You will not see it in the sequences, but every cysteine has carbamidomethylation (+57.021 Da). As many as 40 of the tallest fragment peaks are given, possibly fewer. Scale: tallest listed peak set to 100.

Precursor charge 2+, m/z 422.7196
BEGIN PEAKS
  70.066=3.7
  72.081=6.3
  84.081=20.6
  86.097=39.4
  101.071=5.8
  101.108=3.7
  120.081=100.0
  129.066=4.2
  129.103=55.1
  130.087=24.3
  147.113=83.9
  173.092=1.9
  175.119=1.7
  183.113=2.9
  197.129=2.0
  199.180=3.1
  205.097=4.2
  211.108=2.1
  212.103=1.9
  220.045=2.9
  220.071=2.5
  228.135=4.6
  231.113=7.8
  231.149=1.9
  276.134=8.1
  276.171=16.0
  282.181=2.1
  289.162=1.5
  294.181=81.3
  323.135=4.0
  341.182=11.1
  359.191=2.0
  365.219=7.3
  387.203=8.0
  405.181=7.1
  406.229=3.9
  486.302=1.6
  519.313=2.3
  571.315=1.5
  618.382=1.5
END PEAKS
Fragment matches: 175.119 y1 +R, 571.315 y5, 387.203 b3 +ICL, 70.066 immonium P, 86.097 immonium L/I
Interpretation: ICLEGPR
Estimated confidence: low
Alternative assignments: none

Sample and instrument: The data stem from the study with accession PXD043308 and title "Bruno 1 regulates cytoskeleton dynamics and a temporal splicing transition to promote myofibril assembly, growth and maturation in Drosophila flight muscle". Sample species: Drosophila melanogaster. Sample details: material: flight muscle. Proteins were subjected to digestion with trypsin. Acquisition: HCD on Q Exactive HF.